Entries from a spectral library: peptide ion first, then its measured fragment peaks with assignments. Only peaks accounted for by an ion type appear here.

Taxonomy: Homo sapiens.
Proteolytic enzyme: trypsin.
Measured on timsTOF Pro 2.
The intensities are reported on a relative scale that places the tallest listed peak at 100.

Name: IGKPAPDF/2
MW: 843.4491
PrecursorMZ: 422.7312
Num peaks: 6
378.165 23 y3
546.253 42 y5
564.355 10 b6
674.352 4 y6
679.368 27 b7
731.373 100 y7
Est. probability: 99%